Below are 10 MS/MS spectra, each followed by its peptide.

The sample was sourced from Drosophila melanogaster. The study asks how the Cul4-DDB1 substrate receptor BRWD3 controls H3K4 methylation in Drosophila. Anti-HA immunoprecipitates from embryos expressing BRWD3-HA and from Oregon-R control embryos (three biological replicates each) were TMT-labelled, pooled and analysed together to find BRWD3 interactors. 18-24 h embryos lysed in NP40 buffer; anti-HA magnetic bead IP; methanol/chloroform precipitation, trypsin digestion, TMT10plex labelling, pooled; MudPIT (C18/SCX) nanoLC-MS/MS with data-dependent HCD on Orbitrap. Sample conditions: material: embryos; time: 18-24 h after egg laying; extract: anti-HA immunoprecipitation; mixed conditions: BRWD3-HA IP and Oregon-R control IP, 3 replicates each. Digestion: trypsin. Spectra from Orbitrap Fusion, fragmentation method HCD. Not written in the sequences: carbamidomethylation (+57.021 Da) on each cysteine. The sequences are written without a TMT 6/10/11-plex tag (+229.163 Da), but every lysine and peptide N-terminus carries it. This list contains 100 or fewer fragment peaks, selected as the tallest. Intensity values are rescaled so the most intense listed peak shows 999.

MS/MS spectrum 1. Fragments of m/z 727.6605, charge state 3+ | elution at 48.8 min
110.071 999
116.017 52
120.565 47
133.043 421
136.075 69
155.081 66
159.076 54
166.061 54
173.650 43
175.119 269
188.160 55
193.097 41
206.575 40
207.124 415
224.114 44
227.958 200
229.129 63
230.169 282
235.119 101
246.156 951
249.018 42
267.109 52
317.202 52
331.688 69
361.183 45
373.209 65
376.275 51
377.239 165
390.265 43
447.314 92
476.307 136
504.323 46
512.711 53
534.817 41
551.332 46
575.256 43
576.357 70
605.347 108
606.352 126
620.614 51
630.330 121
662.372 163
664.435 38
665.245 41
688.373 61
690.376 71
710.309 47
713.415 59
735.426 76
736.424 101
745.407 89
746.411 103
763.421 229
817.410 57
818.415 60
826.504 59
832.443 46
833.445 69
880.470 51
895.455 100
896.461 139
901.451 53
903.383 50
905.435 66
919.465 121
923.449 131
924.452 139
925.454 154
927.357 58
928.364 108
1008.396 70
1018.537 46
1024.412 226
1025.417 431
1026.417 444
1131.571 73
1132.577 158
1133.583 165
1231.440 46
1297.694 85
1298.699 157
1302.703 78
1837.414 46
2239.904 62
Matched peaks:
| m/z | ion |
|---|---|
| 175.119 | y1 +R |
| 246.156 | y2 +A |
| 361.183 | y3 +D |
| 710.309 | y6 +GYE |
| 927.357 | y8 +GC |
| 1024.412 | y9 +P |
| 512.711 | y9++ |
| 377.239 | b1 +F |
| 476.307 | b2 +V |
| 605.347 | b3 +E |
| 662.372 | b4 +G |
| 763.421 | b5 +T |
| 923.449 | b6 +C |
| 229.129 | y2-NH3 |
| 745.407 | b5-H2O |
| 905.435 | b6-H2O |
| 735.426 | a5 |
| 895.455 | a6 |
| 110.071 | immonium H |
| 133.043 | immonium C(cam) |
| 136.075 | immonium Y |
| 230.169 | intact tag |
| 924.452 | b6 M+1 |
| 925.454 | b6 M+2 |
Peptide call: FVEGTCPHPGCGYEDAR 99%
Modified residues: only the fixed ones
Species: Drosophila melanogaster

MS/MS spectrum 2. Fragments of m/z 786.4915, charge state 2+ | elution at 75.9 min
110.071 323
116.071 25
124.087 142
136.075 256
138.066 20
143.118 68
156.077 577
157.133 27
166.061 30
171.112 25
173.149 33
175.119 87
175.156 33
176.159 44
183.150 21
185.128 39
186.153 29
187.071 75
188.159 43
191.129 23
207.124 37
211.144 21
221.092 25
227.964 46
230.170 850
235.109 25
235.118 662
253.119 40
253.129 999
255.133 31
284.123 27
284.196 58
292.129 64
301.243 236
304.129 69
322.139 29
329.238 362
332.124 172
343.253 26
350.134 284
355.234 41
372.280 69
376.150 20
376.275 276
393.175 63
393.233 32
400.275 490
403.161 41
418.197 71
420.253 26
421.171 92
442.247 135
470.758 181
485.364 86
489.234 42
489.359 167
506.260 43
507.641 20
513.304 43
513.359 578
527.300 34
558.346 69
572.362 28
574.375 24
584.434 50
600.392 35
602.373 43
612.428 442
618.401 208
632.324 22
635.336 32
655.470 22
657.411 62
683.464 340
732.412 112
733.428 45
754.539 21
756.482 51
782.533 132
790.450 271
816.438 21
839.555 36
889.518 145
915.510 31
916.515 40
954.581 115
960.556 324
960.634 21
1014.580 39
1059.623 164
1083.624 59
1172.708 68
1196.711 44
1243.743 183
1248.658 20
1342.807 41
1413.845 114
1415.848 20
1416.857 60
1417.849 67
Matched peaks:
| m/z | ion |
|---|---|
| 376.275 | y1 +K |
| 489.359 | y2 +L |
| 618.401 | y3 +E |
| 733.428 | y4 +D |
| 790.450 | y5 +G |
| 889.518 | y6 +V |
| 960.556 | y7 +A |
| 1059.623 | y8 +V |
| 1172.708 | y9 +L |
| 1243.743 | y10 +A |
| 329.238 | b1 +V |
| 400.275 | b2 +A |
| 513.359 | b3 +L |
| 612.428 | b4 +V |
| 683.464 | b5 +A |
| 782.533 | b6 +V |
| 839.555 | b7 +G |
| 954.581 | b8 +D |
| 1083.624 | b9 +E |
| 1196.711 | b10 +L |
| 600.392 | y3-H2O |
| 301.243 | a1 |
| 372.280 | a2 |
| 485.364 | a3 |
| 584.434 | a4 |
| 655.470 | a5 |
| 754.539 | a6 |
| 143.118 | VA-CO internal |
| 157.133 | AL-CO internal |
| 171.112 | VA internal |
| 185.128 | AL internal |
| 284.196 | ALV internal |
| 355.234 | ALVA internal |
| 230.170 | intact tag |
Peptide call: VALVAVGDELK 99%
Modified residues: only the fixed ones

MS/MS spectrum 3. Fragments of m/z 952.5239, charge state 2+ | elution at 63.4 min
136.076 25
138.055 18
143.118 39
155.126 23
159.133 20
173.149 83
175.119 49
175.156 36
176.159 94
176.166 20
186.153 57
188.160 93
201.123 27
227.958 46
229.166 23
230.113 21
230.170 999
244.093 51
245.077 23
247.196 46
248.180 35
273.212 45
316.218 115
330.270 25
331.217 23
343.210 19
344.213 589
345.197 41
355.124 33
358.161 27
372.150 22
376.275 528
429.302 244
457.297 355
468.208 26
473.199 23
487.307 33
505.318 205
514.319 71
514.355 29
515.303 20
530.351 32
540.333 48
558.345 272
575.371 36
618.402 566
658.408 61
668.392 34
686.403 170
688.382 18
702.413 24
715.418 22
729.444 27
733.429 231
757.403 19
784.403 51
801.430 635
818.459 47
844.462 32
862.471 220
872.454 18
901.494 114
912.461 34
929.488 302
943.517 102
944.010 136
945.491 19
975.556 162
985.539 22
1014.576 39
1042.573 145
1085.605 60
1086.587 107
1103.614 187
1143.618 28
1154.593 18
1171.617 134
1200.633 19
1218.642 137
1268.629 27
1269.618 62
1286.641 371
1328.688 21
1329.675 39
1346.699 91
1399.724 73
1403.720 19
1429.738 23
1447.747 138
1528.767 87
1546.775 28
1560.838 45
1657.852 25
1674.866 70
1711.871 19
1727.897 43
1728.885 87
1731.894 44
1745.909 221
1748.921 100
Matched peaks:
| m/z | ion |
|---|---|
| 376.275 | y1 +K |
| 505.318 | y2 +E |
| 618.402 | y3 +L |
| 733.429 | y4 +D |
| 862.471 | y5 +E |
| 975.556 | y6 +L |
| 1103.614 | y7 +Q |
| 1218.642 | y8 +D |
| 1346.699 | y9 +Q |
| 1447.747 | y10 +T |
| 1560.838 | y11 +L |
| 344.213 | b1 +N |
| 457.297 | b2 +L |
| 558.345 | b3 +T |
| 686.403 | b4 +Q |
| 801.430 | b5 +D |
| 929.488 | b6 +Q |
| 1042.573 | b7 +L |
| 1171.617 | b8 +E |
| 1286.641 | b9 +D |
| 1399.724 | b10 +L |
| 1528.767 | b11 +E |
| 487.307 | y2-H2O |
| 715.418 | y4-H2O |
| 844.462 | y5-H2O |
| 1085.605 | y7-H2O |
| 1086.587 | y7-NH3 |
| 1200.633 | y8-H2O |
| 1328.688 | y9-H2O |
| 1329.675 | y9-NH3 |
| 1429.738 | y10-H2O |
| 540.333 | b3-H2O |
| 668.392 | b4-H2O |
| 784.403 | b5-NH3 |
| 912.461 | b6-NH3 |
| 1154.593 | b8-NH3 |
| 1268.629 | b9-H2O |
| 1269.618 | b9-NH3 |
| 316.218 | a1 |
| 429.302 | a2 |
| 530.351 | a3 |
| 658.408 | a4 |
| 901.494 | a6 |
| 1014.576 | a7 |
| 1143.618 | a8 |
| 943.517 | parent-H2O++ |
| 944.010 | parent-NH3++ |
| 230.113 | TQ internal |
| 244.093 | QD internal |
| 245.077 | ED internal |
| 358.161 | LED internal |
| 372.150 | QDQ internal |
| 473.199 | TQDQ internal |
| 230.170 | intact tag |
Peptide call: NLTQDQLEDLEK 99%
Modified residues: only the fixed ones
Species: Drosophila melanogaster

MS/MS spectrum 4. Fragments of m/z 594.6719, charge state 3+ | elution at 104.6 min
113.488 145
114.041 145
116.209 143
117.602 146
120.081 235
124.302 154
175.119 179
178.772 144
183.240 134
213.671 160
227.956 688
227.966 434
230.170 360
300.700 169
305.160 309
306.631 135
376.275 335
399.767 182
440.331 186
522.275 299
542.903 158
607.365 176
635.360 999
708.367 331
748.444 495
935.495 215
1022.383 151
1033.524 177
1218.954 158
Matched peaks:
| m/z | ion |
|---|---|
| 175.119 | y1 +R |
| 708.367 | y6 |
| 935.495 | y8 +NL |
| 522.275 | b2 +EY |
| 635.360 | b3 +L |
| 748.444 | b4 +L |
| 305.160 | y2-NH3 |
| 607.365 | a3 |
| 120.081 | immonium F |
| 230.170 | intact tag |
Peptide call: EYLLVNLGSELFR 99%
Modified residues: only the fixed ones
Species: Drosophila melanogaster

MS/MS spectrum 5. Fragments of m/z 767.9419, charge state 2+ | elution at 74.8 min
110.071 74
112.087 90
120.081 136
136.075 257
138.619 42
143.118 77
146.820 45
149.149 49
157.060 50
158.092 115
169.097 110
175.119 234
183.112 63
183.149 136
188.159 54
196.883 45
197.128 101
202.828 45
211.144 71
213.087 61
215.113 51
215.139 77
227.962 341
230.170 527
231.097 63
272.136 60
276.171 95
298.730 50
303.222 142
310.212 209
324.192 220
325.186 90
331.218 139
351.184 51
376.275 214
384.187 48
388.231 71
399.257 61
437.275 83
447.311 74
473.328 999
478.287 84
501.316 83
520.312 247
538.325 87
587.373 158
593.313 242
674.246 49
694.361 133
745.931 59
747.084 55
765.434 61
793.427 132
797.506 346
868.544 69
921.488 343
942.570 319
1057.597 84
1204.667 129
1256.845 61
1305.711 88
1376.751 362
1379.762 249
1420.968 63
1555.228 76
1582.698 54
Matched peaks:
| m/z | ion |
|---|---|
| 175.119 | y1 +R |
| 388.231 | y4 +VGG |
| 501.316 | y5 +L |
| 942.570 | y9 |
| 1057.597 | y10 +D |
| 1204.667 | y11 +F |
| 331.218 | b1 +T |
| 478.287 | b2 +F |
| 593.313 | b3 +D |
| 694.361 | b4 +T |
| 793.427 | b5 +V |
| 921.488 | b6 +Q |
| 158.092 | y1-NH3 |
| 215.113 | y2-NH3 |
| 272.136 | y3-NH3 |
| 303.222 | a1 |
| 765.434 | a5 |
| 112.087 | immonium R-NH3 |
| 120.081 | immonium F |
| 230.170 | intact tag |
Peptide call: TFDTVQILVGGR 99%
Modified residues: only the fixed ones

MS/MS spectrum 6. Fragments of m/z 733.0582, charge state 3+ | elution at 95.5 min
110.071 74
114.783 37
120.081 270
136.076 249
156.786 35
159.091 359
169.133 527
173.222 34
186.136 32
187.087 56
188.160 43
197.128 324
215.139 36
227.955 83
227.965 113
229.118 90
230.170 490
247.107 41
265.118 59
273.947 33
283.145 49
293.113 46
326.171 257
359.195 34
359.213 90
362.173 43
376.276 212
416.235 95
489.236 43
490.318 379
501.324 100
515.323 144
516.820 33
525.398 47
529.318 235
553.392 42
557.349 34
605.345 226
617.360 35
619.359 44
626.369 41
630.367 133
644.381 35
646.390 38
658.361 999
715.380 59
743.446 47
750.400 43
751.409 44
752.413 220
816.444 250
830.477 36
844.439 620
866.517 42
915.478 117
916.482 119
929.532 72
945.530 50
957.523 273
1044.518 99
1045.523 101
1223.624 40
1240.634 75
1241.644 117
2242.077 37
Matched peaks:
| m/z | ion |
|---|---|
| 376.276 | y1 +K |
| 490.318 | y2 +N |
| 605.345 | y3 +D |
| 752.413 | y4 +F |
| 915.478 | y5 +Y |
| 1044.518 | y6 +E |
| 1240.634 | y8 +PV |
| 359.213 | b1 +E |
| 416.235 | b2 +G |
| 529.318 | b3 +I |
| 658.361 | b4 +E |
| 844.439 | b5 +W |
| 957.523 | b6 +I |
| 1223.624 | y8-NH3 |
| 501.324 | a3 |
| 630.367 | a4 |
| 816.444 | a5 |
| 929.532 | a6 |
| 169.133 | PV-CO internal |
| 197.128 | PV internal |
| 229.118 | VE internal |
| 265.118 | EY-CO internal |
| 293.113 | EY internal |
| 326.171 | PVE internal |
| 489.236 | PVEY internal |
| 120.081 | immonium F |
| 136.076 | immonium Y |
| 159.091 | immonium W |
| 230.170 | intact tag |
| 916.482 | y5 M+1 |
| 1045.523 | y6 M+1 |
Peptide call: EGIEWIPVEYFDNK 99%
Modified residues: only the fixed ones

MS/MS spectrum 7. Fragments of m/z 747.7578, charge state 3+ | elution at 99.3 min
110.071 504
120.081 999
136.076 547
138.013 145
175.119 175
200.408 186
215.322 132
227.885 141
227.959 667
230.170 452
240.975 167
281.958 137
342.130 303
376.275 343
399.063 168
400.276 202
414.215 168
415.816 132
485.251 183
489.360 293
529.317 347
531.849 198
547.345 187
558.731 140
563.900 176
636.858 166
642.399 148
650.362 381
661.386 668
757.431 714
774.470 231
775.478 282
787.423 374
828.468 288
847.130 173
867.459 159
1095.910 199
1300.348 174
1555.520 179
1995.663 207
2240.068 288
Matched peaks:
| m/z | ion |
|---|---|
| 175.119 | y1 +R |
| 650.362 | y5 |
| 787.423 | y6 +H |
| 400.276 | b2 +IG |
| 547.345 | b3 +F |
| 661.386 | b4 +N |
| 774.470 | b5 +I |
| 342.130 | PDE internal |
| 414.215 | LHY internal |
| 485.251 | HYLA internal |
| 110.071 | immonium H |
| 120.081 | immonium F |
| 136.076 | immonium Y |
| 230.170 | intact tag |
Peptide call: IGFNIPDELLLHYLAQR 90%
Modified residues: only the fixed ones

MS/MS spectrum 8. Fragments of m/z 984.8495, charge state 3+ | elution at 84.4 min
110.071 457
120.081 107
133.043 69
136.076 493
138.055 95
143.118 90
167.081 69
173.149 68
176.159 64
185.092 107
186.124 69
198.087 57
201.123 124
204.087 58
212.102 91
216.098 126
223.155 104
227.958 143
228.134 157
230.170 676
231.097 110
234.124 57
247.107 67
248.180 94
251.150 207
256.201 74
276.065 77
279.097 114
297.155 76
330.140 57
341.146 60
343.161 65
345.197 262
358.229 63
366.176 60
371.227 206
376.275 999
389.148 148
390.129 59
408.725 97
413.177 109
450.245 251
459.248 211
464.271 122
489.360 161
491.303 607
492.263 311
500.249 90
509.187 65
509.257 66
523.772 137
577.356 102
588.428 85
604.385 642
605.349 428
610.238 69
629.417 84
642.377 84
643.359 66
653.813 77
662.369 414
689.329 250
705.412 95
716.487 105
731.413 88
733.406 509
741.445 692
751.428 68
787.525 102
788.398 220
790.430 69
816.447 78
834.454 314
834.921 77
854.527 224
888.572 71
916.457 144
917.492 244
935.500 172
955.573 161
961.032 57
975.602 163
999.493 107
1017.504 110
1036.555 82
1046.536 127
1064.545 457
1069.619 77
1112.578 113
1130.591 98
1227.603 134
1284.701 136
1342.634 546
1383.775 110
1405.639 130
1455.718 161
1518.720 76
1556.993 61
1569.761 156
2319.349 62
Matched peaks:
| m/z | ion |
|---|---|
| 376.275 | y1 +K |
| 491.303 | y2 +D |
| 604.385 | y3 +L |
| 741.445 | y4 +H |
| 371.227 | y4++ |
| 854.527 | y5 +L |
| 955.573 | y6 +T |
| 1069.619 | y7 +N |
| 1284.701 | y9 +TN |
| 1383.775 | y10 +V |
| 345.197 | b1 +D |
| 492.263 | b2 +F |
| 605.349 | b3 +L |
| 662.369 | b4 +G |
| 733.406 | b5 +A |
| 834.454 | b6 +T |
| 935.500 | b7 +T |
| 1064.545 | b8 +E |
| 1227.603 | b9 +Y |
| 1342.634 | b10 +D |
| 1455.718 | b11 +L |
| 1569.761 | b12 +N |
| 816.447 | b6-H2O |
| 917.492 | b7-H2O |
| 1046.536 | b8-H2O |
| 464.271 | a2 |
| 577.356 | a3 |
| 705.412 | a5 |
| 1036.555 | a8 |
| 198.087 | TN-H2O internal |
| 201.123 | VT internal |
| 216.098 | TN internal |
| 223.155 | LH-CO internal |
| 228.134 | LN internal |
| 231.097 | TE internal |
| 251.150 | LH internal |
| 279.097 | YD internal |
| 330.140 | TNN internal |
| 343.161 | DLN internal |
| 366.176 | HLD internal |
| 509.187 | TEYD internal |
| 110.071 | immonium H |
| 120.081 | immonium F |
| 136.076 | immonium Y |
| 230.170 | intact tag |
Peptide call: DFLGATTEYDLNVTNNTLHLDK 99%
Modified residues: only the fixed ones

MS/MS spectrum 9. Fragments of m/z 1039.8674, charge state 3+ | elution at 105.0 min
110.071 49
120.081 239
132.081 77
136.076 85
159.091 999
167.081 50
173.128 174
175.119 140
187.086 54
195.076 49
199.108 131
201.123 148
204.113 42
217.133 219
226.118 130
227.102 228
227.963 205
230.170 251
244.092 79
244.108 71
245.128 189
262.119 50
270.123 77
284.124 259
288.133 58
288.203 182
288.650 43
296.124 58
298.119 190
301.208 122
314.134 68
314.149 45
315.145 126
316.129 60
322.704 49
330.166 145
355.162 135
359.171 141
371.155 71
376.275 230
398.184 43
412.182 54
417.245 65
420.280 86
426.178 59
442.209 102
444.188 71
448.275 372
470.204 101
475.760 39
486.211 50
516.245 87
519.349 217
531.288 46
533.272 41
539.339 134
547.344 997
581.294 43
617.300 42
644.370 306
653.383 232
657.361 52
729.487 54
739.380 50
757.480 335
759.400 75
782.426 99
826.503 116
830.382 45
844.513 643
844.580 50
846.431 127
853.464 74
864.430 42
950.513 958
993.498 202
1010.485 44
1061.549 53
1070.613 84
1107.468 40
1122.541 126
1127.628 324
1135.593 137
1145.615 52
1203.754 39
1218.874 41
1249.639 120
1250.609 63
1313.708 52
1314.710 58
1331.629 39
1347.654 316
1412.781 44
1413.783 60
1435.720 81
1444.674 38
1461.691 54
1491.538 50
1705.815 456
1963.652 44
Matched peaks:
| m/z | ion |
|---|---|
| 175.119 | y1 +R |
| 288.203 | y2 +L |
| 417.245 | y3 +E |
| 531.288 | y4 +N |
| 644.370 | y5 +L |
| 759.400 | y6 +D |
| 846.431 | y7 +S |
| 993.498 | y8 +F |
| 1122.541 | y9 +E |
| 1250.609 | y10 +Q |
| 1347.654 | y11 +P |
| 1461.691 | y12 +N |
| 1705.815 | y14 +PF |
| 301.208 | b1 +A |
| 448.275 | b2 +F |
| 547.344 | b3 +V |
| 757.480 | b5 +PI |
| 844.513 | b6 +S |
| 1070.613 | b8 +PE |
| 1127.628 | b9 +G |
| 1313.708 | b10 +W |
| 1412.781 | b11 +V |
| 1444.674 | y12-NH3 |
| 826.503 | b6-H2O |
| 420.280 | a2 |
| 519.349 | a3 |
| 729.487 | a5 |
| 173.128 | IS-CO internal |
| 199.108 | PE-CO internal |
| 201.123 | IS internal |
| 217.133 | PF-CO internal |
| 226.118 | PQ internal |
| 227.102 | PE internal |
| 244.092 | NE internal |
| 244.108 | GW internal |
| 245.128 | PF internal |
| 262.119 | FN internal |
| 284.124 | PEG internal |
| 296.124 | SPE-H2O internal |
| 314.134 | SPE internal |
| 355.162 | PQE internal |
| 359.171 | PFN internal |
| 371.155 | SPEG internal |
| 470.204 | PEGW internal |
| 581.294 | PISPEG internal |
| 120.081 | immonium F |
| 159.091 | immonium W |
| 230.170 | intact tag |
| 1314.710 | b10 M+1 |
| 1413.783 | b11 M+1 |
Peptide call: AFVPISPEGWVPFNPQEFSDLNELR 99%
Modified residues: only the fixed ones
Species: Drosophila melanogaster

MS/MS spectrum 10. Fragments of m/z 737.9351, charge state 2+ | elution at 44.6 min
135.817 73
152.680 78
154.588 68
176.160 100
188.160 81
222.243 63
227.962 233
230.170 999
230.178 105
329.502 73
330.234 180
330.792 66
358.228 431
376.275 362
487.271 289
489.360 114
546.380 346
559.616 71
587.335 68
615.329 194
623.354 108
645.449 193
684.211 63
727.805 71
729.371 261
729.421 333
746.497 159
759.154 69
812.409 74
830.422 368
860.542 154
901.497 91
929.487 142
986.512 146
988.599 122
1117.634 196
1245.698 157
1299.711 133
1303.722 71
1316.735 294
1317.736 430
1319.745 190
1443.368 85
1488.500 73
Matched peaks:
| m/z | ion |
|---|---|
| 376.275 | y1 +K |
| 489.360 | y2 +L |
| 546.380 | y3 +G |
| 645.449 | y4 +V |
| 746.497 | y5 +T |
| 860.542 | y6 +N |
| 988.599 | y7 +Q |
| 1117.634 | y8 +E |
| 358.228 | b1 +Q |
| 487.271 | b2 +E |
| 615.329 | b3 +Q |
| 729.371 | b4 +N |
| 830.422 | b5 +T |
| 929.487 | b6 +V |
| 986.512 | b7 +G |
| 812.409 | b5-H2O |
| 330.234 | a1 |
| 587.335 | a3 |
| 901.497 | a6 |
| 729.421 | parent-NH3++ |
| 230.170 | intact tag |
Peptide call: QEQNTVGLK 99%
Modified residues: only the fixed ones
Species: Drosophila melanogaster